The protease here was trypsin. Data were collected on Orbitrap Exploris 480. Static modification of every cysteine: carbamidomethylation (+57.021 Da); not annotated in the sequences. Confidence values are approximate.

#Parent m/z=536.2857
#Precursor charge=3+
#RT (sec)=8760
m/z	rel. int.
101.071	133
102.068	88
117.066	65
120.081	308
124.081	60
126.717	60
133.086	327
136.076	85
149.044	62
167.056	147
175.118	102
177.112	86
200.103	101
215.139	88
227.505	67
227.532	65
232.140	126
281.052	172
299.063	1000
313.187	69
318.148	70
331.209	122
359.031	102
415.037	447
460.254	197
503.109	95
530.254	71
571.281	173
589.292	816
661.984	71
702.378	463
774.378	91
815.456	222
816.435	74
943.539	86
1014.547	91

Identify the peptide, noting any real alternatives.
- GSSFTLAQLIEEVGR 99%

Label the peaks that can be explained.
[(101.071, "immonium Q"), (117.066, "a2"), (120.081, "immonium F"), (175.118, "y1"), (200.103, "int AQ"), (215.139, "int TL"), (232.140, "y2"), (313.187, "int LAQ"), (331.209, "y3"), (460.254, "y4"), (571.281, "y5-H2O"), (589.292, "y5"), (702.378, "y6"), (774.378, "b8-H2O"), (815.456, "y7"), (1014.547, "y9")]

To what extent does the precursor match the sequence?
Calc. m/z 536.2860, error -0.6 ppm.

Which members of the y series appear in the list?
y1, y2, y3, y4, y5, y6, y7 and y9.